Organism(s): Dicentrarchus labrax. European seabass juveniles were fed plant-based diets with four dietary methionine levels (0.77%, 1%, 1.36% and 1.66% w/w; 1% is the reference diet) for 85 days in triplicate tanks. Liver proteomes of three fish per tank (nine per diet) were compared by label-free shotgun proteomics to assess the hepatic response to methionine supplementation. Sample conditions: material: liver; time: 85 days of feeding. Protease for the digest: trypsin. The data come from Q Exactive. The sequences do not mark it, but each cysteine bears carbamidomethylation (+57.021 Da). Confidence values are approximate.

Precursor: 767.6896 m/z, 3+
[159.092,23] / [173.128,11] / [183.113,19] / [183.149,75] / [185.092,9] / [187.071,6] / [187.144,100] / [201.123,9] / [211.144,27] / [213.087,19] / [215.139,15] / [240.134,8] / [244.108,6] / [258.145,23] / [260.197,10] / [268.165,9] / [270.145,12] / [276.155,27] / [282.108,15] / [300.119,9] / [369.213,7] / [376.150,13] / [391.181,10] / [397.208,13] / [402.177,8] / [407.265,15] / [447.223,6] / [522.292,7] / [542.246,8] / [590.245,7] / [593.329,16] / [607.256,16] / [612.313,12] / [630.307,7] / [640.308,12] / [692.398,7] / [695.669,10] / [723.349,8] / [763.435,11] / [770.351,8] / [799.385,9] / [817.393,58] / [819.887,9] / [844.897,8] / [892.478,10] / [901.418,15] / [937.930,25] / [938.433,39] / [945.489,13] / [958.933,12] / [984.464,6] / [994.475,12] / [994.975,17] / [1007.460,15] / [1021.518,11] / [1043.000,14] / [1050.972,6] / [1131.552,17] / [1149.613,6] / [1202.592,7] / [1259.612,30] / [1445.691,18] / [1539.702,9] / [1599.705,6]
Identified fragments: y2 +LK at 260.197; y3 +F at 407.265; y4 +D at 522.292; y5 +A at 593.329; y6 +V at 692.398; y7 +A at 763.435; y8 +E at 892.478; y9 +E at 1021.518; y10 +K at 1149.613; y13 +DCD at 1539.702; y13++ at 770.351; y14++ +V at 819.887; y15++ +Y at 901.418; y16++ +D at 958.933; y17++ +P at 1007.460; y18++ +S at 1050.972; b2 +LS at 201.123; b2-H2O at 183.113; b3-H2O at 270.145; a2 at 173.128; int. SPD-H2O at 282.108; int. SPD at 300.119; int. PDY at 376.150; int. ADFL at 447.223; int. PDYVD at 590.245
Candidate: LSSPDYVDCDKEEAVADFLK
Match probability: 0.99
Mods: only the fixed ones; Chemical formula: C100H153N23O37S; Bond coverage: 15 of 19; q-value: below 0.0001; Species: Dicentrarchus labrax; Observed mass: 2300.047 Da; Order not fixed by the main ion series: L1-S2, D8-D10, L19-K20